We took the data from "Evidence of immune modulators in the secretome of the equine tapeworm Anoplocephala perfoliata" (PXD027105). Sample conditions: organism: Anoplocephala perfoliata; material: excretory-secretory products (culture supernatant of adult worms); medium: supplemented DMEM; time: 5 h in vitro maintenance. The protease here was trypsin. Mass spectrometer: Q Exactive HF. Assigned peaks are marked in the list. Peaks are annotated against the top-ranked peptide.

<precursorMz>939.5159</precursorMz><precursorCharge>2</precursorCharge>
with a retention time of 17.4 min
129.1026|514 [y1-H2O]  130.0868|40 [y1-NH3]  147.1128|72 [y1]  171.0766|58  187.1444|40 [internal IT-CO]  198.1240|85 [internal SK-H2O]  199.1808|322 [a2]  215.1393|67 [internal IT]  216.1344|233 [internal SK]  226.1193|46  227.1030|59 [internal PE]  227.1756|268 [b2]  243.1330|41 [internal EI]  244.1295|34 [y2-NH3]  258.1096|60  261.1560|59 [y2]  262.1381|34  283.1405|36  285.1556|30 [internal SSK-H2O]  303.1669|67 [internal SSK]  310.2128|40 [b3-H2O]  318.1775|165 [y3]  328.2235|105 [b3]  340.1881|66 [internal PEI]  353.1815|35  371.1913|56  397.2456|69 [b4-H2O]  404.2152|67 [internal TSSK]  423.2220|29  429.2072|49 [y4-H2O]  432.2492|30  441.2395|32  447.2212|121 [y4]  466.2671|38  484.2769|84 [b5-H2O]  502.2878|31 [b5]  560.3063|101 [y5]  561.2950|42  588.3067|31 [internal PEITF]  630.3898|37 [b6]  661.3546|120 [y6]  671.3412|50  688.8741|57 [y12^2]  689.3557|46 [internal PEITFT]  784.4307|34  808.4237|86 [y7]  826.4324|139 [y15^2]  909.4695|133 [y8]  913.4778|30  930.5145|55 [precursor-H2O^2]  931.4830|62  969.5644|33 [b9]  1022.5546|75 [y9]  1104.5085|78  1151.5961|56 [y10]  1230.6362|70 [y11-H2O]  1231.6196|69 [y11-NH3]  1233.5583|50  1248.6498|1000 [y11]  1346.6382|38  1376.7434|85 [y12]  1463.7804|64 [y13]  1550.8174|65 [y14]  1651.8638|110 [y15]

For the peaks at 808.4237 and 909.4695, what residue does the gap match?
Observed difference: 101.0458. Matching residue: threonine (T). Residue mass: 101.0477.

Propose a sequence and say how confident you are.
LITSSKPEITFTLEGNK (99%)

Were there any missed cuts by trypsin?
Zero missed sites.

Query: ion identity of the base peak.
The ion y11 gives the peak at m/z 1248.6498; it corresponds to the last 11 residues (PEITFTLEGNK), charge 1+.

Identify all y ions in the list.
y1, y2, y3, y4, y5, y6, y7, y8, y9, y10, y11, y12, y13, y14 and y15.

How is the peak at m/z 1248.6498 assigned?
m/z 1248.6498, ion y11, the last 11 residues (PEITFTLEGNK), charge 1+.